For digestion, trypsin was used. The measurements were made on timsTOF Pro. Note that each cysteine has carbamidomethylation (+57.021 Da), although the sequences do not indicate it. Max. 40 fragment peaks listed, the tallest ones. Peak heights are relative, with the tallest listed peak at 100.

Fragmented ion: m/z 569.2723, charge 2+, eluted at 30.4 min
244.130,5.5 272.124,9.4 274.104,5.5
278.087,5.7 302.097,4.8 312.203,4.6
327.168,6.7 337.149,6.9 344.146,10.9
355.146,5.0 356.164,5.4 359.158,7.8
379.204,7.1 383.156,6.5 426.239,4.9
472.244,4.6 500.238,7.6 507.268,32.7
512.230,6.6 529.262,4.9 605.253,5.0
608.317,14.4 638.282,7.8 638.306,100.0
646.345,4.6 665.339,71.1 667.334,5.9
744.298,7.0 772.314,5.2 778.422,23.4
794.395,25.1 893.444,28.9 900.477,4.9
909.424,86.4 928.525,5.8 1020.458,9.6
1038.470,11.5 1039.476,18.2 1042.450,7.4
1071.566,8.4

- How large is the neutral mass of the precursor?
  Neutral mass: 1136.530 Da; formula: (m/z − 1.00728) × 2.

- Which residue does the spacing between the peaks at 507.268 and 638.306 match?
  For a gap of 131.038, the match is methionine (M), with residue mass 131.040.

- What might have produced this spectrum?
  * VEDGVMQFGR (high, 99%)

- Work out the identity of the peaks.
  y3 379.204
y4 507.268
y5 638.306
y7 794.395
y8 909.424
y9 1038.470
b3 344.146
b5 500.238
y9-H2O 1020.458
b4-H2O 383.156
DGV internal 272.124
EDG internal 302.097
Apparently also in the isolation window: GSVDLGGGFTAR (2+), giving b3 244.130, b4 359.158, b5 472.244, b6 529.262, y6 608.317, y7 665.339, y8 778.422, y9 893.444